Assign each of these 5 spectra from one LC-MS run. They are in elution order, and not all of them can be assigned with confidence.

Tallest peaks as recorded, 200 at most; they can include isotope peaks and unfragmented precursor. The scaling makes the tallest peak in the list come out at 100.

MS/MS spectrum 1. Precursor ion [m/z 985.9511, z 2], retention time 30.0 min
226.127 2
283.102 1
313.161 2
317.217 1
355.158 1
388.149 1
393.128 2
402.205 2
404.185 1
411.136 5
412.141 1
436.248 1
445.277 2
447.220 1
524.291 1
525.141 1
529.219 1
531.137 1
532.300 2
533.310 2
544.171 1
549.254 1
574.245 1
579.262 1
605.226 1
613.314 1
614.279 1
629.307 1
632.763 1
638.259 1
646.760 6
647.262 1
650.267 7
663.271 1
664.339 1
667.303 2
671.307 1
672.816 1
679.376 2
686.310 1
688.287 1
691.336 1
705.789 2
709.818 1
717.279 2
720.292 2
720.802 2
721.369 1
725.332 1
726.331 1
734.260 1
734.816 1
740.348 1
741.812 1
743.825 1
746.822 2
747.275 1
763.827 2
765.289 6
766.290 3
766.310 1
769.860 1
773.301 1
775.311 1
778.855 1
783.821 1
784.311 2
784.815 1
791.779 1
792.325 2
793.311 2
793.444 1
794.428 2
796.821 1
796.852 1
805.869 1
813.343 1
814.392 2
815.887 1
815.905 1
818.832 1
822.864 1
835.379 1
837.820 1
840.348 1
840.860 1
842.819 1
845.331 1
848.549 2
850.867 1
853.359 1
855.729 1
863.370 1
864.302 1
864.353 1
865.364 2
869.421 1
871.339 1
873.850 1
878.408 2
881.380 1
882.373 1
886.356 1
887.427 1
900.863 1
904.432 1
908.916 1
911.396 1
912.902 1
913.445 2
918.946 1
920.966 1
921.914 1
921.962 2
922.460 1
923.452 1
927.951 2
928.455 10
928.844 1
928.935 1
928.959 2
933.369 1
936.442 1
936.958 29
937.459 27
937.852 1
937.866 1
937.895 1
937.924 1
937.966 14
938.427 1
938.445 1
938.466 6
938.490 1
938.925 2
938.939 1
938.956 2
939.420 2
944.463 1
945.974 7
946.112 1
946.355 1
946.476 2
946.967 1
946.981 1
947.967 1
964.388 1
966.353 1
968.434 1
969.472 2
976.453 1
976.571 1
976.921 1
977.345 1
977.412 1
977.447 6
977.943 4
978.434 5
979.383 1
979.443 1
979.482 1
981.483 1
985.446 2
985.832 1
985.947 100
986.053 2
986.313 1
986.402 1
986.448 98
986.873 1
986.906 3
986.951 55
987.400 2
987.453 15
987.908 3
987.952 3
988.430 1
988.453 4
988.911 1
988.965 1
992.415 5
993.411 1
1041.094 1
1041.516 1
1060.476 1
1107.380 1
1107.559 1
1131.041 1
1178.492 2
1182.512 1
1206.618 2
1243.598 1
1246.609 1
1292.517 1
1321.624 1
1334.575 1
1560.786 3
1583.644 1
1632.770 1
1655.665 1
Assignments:
m/z 317.217: y3 +AVK
m/z 445.277: y5 +GA
m/z 532.300: y6 +S
m/z 679.376: y7 +F
m/z 979.482: y10 +GEN
m/z 1107.559: y11 +Q
m/z 1206.618: y12 +V
m/z 1321.624: y13 +D
m/z 1560.786: y16 +PAA
m/z 411.136: b3 +RSS[Phospho]
m/z 650.267: b6 +PAA
m/z 765.289: b7 +D
m/z 864.353: b8 +V
m/z 992.415: b9 +Q
m/z 1178.492: b11 +GE
m/z 1292.517: b12 +N
m/z 646.760: b12^2+
m/z 720.292: b13^2+ +F
m/z 763.827: b14^2+ +S
m/z 1583.644: b15 +G
m/z 792.325: b15^2+
m/z 863.370: b17^2+ +AA
m/z 912.902: b18^2+ +V
m/z 904.432: y9-H2O
m/z 226.127: b2-H2O
m/z 313.161: b3-H3PO4
m/z 393.128: b3-H2O
m/z 667.303: b7-H3PO4
m/z 747.275: b7-H2O
m/z 638.259: b12-NH3^2+
m/z 671.307: b13-H3PO4^2+
m/z 783.821: b15-NH3^2+
m/z 778.855: b16-H3PO4^2+
m/z 818.832: b16-H2O^2+
m/z 814.392: b17-H3PO4^2+
m/z 936.958: p-H3PO4^2+
m/z 977.447: p-NH3^2+
m/z 985.947: p^2+
m/z 355.158: internal PAAD
m/z 412.141: b3 iso1
m/z 647.262: b12^2+ iso1
m/z 766.290: b7 iso1
m/z 937.459: p-H3PO4^2+ iso1
m/z 977.943: p-NH3^2+ iso1
m/z 993.411: b9 iso1
Likeliest peptide: RSS[Phospho]PAADVQGENFSGAAVK [medium, 80%]; else RS[Phospho]SPAADVQGENFSGAAVK [very low, 20%]
Measured neutral mass: 1969.888 Da

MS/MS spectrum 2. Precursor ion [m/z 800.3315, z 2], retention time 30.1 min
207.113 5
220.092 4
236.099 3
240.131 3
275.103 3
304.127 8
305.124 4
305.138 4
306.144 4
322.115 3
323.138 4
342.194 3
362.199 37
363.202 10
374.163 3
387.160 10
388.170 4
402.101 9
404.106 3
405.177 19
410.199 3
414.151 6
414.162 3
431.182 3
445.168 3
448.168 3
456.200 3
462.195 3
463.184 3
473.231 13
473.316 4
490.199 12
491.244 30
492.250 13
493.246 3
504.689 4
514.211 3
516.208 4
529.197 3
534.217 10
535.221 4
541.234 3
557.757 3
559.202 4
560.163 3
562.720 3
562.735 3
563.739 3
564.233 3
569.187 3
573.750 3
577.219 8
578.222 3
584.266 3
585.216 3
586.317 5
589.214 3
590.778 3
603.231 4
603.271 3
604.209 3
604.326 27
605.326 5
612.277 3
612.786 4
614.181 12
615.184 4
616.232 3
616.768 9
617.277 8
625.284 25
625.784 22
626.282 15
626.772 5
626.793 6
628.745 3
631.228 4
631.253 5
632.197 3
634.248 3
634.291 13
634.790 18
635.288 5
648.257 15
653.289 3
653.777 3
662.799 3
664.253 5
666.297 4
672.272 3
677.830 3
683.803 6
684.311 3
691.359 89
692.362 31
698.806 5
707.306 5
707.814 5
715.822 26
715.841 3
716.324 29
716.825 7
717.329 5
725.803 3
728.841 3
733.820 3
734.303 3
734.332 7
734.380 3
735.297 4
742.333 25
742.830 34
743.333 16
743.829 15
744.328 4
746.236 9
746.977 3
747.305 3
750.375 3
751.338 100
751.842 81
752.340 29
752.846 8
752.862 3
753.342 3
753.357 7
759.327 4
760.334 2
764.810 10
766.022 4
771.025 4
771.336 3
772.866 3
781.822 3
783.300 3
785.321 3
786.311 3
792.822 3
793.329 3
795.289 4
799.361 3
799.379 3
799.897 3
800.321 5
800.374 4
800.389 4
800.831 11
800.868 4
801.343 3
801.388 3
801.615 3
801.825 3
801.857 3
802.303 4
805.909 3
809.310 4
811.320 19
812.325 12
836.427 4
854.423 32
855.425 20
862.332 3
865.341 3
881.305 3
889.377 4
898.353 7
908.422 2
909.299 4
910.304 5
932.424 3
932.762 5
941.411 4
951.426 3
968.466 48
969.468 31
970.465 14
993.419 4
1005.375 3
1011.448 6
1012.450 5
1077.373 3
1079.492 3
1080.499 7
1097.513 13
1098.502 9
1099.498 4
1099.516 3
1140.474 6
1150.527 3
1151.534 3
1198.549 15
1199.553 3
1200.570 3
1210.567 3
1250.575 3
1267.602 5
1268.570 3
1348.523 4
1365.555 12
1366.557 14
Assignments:
m/z 362.199: y3 +SQK
m/z 491.244: y4 +E
m/z 604.326: y5 +L
m/z 691.359: y6 +S
m/z 854.423: y7 +Y
m/z 968.466: y8 +N
m/z 1097.513: y9 +E
m/z 1198.549: y10 +T
m/z 1365.555: y11 +S[Phospho]
m/z 764.810: y12^2+ +Y
m/z 402.101: b3 +AYS[Phospho]
m/z 632.197: b5 +TE
m/z 746.236: b6 +N
m/z 909.299: b7 +Y
m/z 473.231: y4-H2O
m/z 586.317: y5-H2O
m/z 951.426: y8-NH3
m/z 1079.492: y9-H2O
m/z 590.778: y10-H2O^2+
m/z 1348.523: y11-NH3
m/z 634.291: y11-H3PO4^2+
m/z 715.822: y12-H3PO4^2+
m/z 304.127: b3-H3PO4
m/z 405.177: b4-H3PO4
m/z 534.217: b5-H3PO4
m/z 614.181: b5-H2O
m/z 648.257: b6-H3PO4
m/z 811.320: b7-H3PO4
m/z 898.353: b8-H3PO4
m/z 1011.448: b9-H3PO4
m/z 1140.474: b10-H3PO4
m/z 207.113: a2
m/z 881.305: a7
m/z 751.338: p-H3PO4^2+
m/z 363.202: y3 iso1
m/z 492.250: y4 iso1
m/z 535.221: b5-H3PO4 iso1
m/z 605.326: y5 iso1
m/z 615.184: b5-H2O iso1
m/z 634.790: y11-H3PO4^2+ iso1
m/z 635.288: y11-H3PO4^2+ iso2
m/z 692.362: y6 iso1
m/z 716.324: y12-H3PO4^2+ iso1
m/z 716.825: y12-H3PO4^2+ iso2
m/z 717.329: y12-H3PO4^2+ iso3
m/z 751.842: p-H3PO4^2+ iso1
m/z 752.340: p-H3PO4^2+ iso2
m/z 752.846: p-H3PO4^2+ iso3
m/z 812.325: b7-H3PO4 iso1
m/z 855.425: y7 iso1
m/z 969.468: y8 iso1
m/z 970.465: y8 iso2
m/z 1012.450: b9-H3PO4 iso1
m/z 1199.553: y10 iso1
m/z 1366.557: y11 iso1
Likeliest peptide: AYS[Phospho]TENYSLESQK [high, 99%]
PTMs: phosphorylation on S3 | Matched intensity: 59% | Cleavages seen: 10 of 12 | Measured neutral mass: 1598.648 Da

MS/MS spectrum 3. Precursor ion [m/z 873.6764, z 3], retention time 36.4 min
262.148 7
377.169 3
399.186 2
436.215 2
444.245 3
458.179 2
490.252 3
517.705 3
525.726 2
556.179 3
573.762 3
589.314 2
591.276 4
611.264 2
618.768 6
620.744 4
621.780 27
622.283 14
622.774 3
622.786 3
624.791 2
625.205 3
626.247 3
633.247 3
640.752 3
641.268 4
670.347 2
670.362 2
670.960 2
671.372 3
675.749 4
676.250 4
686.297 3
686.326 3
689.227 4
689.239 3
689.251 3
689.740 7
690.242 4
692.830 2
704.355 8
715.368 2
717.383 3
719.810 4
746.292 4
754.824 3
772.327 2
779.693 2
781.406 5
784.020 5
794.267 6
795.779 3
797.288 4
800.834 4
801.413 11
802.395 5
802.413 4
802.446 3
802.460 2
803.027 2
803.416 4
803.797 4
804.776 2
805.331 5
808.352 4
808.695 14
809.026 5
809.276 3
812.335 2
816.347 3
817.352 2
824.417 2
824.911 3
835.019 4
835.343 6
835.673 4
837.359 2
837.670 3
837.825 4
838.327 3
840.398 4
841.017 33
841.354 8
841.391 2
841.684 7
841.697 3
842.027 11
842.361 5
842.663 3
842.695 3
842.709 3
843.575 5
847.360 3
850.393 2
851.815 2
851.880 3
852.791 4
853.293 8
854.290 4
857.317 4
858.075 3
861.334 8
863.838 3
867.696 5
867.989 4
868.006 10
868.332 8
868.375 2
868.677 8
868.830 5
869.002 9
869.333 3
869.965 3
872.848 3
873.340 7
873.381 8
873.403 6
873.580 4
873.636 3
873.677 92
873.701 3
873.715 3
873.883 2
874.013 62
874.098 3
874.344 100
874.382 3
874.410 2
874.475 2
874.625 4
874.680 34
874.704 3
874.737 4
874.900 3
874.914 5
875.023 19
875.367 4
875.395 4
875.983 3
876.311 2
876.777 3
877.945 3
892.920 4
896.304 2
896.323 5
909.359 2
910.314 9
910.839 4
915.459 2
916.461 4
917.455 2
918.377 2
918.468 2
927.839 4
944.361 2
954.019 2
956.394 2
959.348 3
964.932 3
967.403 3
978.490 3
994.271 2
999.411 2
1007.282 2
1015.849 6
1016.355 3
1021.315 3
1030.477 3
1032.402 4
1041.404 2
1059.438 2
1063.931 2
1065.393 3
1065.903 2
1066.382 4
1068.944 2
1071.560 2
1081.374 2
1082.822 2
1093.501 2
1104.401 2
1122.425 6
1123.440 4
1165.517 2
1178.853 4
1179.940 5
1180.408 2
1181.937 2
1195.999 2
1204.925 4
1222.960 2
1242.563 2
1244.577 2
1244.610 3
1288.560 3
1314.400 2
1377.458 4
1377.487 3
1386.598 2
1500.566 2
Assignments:
m/z 262.148: y2 +SR
m/z 377.169: y3 +D
m/z 490.252: y4 +L
m/z 704.355: y6 +DV
m/z 801.413: y7 +P
m/z 915.459: y8 +N
m/z 1030.477: y9 +D
m/z 1242.563: y11 +PD
m/z 621.780: y11^2+
m/z 686.297: y12^2+ +E
m/z 808.352: y14^2+ +ED
m/z 1181.937: y19^2+
m/z 670.362: b5
m/z 837.359: b6 +S[Phospho]
m/z 1377.487: b10
m/z 689.239: b10^2+
m/z 852.791: b13^2+ +PDD
m/z 1015.849: b16^2+ +NPD
m/z 1065.393: b17^2+ +V
m/z 1222.960: b20^2+ +LDS
m/z 1104.401: y18-H2O^2+
m/z 746.292: b12-H3PO4^2+
m/z 803.797: b13-H3PO4^2+
m/z 909.359: b15-H3PO4^2+
m/z 841.017: p-H3PO4^3+
m/z 868.006: p-NH3^3+
m/z 873.677: p^3+
m/z 622.283: y11^2+ iso1
m/z 622.786: y11^2+ iso2
m/z 802.413: y7 iso1
m/z 841.354: p-H3PO4^3+ iso1
m/z 841.684: p-H3PO4^3+ iso2
m/z 853.293: b13^2+ iso1
m/z 1016.355: b16^2+ iso1
m/z 1065.903: b17^2+ iso1
Likeliest peptide: KQHYLS[Phospho]S[Phospho]EDEPDDNPDVLDSR [low, 40%]; else KQHY[Phospho]LS[Phospho]SEDEPDDNPDVLDSR [very low, 30%]; else KQHY[Phospho]LSS[Phospho]EDEPDDNPDVLDSR [very low, 25%]
Measured neutral mass: 2618.007 Da

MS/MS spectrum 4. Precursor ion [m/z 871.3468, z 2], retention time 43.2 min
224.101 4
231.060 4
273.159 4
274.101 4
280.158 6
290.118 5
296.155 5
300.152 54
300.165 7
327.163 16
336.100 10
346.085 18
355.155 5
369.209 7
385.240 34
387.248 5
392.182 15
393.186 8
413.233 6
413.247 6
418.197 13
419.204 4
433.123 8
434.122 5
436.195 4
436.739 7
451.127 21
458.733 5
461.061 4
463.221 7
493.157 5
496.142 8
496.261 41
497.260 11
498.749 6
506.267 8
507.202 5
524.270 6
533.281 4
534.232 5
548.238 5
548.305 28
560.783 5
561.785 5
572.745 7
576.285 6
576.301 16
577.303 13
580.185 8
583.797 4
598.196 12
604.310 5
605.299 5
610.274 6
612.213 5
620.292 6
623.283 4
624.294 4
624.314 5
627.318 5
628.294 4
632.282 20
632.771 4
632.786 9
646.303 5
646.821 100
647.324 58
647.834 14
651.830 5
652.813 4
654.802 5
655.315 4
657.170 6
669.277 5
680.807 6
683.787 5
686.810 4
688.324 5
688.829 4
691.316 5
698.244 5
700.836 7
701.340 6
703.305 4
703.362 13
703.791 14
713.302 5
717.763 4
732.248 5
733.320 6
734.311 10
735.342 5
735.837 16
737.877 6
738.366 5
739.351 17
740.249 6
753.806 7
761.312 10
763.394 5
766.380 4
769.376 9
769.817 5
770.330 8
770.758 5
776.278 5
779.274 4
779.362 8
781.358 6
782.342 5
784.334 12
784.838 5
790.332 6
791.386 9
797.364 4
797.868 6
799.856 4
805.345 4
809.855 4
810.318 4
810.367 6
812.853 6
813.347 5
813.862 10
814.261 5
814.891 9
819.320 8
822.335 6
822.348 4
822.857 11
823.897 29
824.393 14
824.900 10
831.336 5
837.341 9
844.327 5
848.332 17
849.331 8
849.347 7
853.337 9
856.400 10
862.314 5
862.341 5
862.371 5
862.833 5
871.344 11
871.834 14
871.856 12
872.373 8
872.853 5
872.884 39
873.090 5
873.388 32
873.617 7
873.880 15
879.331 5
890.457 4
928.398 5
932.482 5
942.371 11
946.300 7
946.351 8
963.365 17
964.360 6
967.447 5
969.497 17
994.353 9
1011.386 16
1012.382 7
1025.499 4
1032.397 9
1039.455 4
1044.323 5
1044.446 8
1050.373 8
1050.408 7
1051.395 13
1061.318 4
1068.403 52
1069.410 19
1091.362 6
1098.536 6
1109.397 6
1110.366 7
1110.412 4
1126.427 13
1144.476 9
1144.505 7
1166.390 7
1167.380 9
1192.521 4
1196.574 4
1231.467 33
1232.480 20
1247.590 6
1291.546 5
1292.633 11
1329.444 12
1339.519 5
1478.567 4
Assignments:
m/z 336.100: y3 +DDS
m/z 451.127: y4 +D
m/z 598.196: y5 +F
m/z 814.261: y7 +DT
m/z 942.371: y8 +K
m/z 1166.390: y10 +GS[Phospho]
m/z 1329.444: y11 +Y
m/z 779.274: y13^2+ +DL
m/z 300.152: b3 +LAD
m/z 413.233: b4 +L
m/z 576.301: b5 +Y
m/z 928.398: b8 +GS[Phospho]K
m/z 1144.505: b10 +DT
m/z 572.745: b10^2+
m/z 1291.546: b11 +F
m/z 703.791: b12^2+ +D
m/z 761.312: b13^2+ +D
m/z 433.123: y4-H2O
m/z 580.185: y5-H2O
m/z 1011.386: y9-H3PO4
m/z 1091.362: y9-H2O
m/z 1068.403: y10-H3PO4
m/z 1231.467: y11-H3PO4
m/z 770.758: y13-NH3^2+
m/z 654.802: b12-H3PO4^2+
m/z 769.817: b14-H3PO4^2+
m/z 810.318: b14-NH3^2+
m/z 385.240: a4
m/z 548.305: a5
m/z 822.348: p-H3PO4^2+
m/z 862.341: p-H2O^2+
m/z 862.833: p-NH3^2+
m/z 871.344: p^2+
m/z 346.085: internal DDD
m/z 493.157: internal FDDD
m/z 1012.382: y9-H3PO4 iso1
m/z 1069.410: y10-H3PO4 iso1
m/z 1232.480: y11-H3PO4 iso1
Likeliest peptide: LADLYGS[Phospho]KDTFDDDS [high, 98%]
PTMs: phosphorylation on S7 | Matched intensity: 26% | Cleavages seen: 10 of 14 | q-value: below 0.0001 | Measured neutral mass: 1740.679 Da

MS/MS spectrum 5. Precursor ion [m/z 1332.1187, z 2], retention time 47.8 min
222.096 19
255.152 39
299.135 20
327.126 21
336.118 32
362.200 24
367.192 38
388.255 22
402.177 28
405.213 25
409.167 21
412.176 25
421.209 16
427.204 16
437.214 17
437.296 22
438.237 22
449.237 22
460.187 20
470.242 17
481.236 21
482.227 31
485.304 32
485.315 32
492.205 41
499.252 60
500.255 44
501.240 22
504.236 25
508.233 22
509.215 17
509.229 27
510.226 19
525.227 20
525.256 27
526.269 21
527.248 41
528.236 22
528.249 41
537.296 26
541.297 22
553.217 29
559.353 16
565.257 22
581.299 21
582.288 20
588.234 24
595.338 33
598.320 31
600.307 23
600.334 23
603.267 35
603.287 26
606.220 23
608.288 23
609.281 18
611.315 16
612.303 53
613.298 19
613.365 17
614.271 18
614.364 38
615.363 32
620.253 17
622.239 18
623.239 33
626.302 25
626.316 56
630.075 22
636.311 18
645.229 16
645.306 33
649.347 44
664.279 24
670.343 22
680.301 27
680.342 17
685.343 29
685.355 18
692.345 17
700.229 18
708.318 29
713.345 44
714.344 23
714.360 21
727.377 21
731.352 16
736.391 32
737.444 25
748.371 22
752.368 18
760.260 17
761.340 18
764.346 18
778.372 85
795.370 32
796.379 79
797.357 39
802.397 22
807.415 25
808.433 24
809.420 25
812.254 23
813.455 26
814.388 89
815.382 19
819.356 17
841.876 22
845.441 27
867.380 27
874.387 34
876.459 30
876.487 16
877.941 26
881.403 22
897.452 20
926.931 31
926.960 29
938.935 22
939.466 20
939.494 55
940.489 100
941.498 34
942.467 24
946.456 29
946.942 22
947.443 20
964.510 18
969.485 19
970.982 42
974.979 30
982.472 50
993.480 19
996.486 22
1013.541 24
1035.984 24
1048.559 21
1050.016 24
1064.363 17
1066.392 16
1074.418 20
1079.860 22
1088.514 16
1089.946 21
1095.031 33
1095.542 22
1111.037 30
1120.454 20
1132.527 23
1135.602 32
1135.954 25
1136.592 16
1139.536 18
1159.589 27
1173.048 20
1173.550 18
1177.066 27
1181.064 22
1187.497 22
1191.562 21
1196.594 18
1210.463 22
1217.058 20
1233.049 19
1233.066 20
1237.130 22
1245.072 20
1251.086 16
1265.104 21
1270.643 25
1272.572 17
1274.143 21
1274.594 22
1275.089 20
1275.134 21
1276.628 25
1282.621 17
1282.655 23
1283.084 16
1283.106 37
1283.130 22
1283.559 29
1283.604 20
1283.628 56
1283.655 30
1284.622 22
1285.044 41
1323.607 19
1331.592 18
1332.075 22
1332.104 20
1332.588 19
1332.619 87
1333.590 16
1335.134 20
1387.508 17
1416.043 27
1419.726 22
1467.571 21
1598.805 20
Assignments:
m/z 362.200: y3 +SQK
m/z 449.237: y4 +S
m/z 649.347: y6 +SL
m/z 736.391: y7 +S
m/z 807.415: y8 +A
m/z 1048.559: y10 +QL
m/z 1135.602: y11 +S
m/z 606.220: b5
m/z 970.982: y20-H2O^2+
m/z 1323.607: p-NH3^2+
Likeliest peptide: T[Phospho]PNNVVSTPAPSPDASQLASSLSSQK [low, 50%]; else TPNNVVSTPAPS[Phospho]PDASQLASSLSSQK [very low, 25%]; else TPNNVVSTPAPSPDAS[Phospho]QLASSLSSQK [very low, 10%]
Measured neutral mass: 2662.223 Da

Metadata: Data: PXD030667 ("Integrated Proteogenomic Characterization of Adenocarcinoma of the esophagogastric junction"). The sample analysed here came from Homo sapiens. Tissue ground in liquid nitrogen, Triton X-100 lysis, TCA precipitation, trypsin digestion; IMAC phosphopeptide enrichment for phosphoproteome; nanoElute nanoLC on 25 cm C18 column, timsTOF Pro in PASEF mode. The digesting enzyme was trypsin.